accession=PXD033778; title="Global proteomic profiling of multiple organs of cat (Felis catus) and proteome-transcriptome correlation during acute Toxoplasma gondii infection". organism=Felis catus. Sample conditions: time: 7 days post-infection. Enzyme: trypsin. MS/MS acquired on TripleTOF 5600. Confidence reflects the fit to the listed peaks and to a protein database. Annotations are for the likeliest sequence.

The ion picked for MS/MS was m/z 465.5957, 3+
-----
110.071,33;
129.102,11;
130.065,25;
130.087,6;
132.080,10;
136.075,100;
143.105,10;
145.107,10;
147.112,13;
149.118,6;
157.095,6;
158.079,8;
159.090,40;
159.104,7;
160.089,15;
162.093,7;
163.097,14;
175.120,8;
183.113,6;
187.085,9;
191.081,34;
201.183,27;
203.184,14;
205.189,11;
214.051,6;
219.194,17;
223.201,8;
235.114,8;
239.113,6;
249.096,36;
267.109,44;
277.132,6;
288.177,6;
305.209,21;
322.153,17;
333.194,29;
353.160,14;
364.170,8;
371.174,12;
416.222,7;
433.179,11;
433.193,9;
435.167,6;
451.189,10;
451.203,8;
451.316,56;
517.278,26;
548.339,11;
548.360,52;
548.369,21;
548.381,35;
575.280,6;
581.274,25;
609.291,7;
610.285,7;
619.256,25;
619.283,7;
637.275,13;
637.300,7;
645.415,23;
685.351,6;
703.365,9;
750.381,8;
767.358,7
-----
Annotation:
y1+: 451.316
b2+: 267.109
Imm-W: 159.090
b2-H2O+: 249.096
Imm-H: 110.071
b5-H2O+: 619.256
y3+: 645.415
y2+: 548.369
intact tag: 305.209
b5+: 637.275
b4-H2O+: 433.179
b4+: 451.189
a2+: 239.113
Putative peptide: (ac)-SHPSWLPPK(itraq8), very high
Precursor mass error: -0.6 ppm
Matched intensity: 32%
Backbone bonds with an ion: 6 of 8
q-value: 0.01
From protein: LIM zinc-binding domain-containing protein (LPP, A0ABI8AAJ6)
Protein positions: 25-33
Neutral mass: 1393.765 Da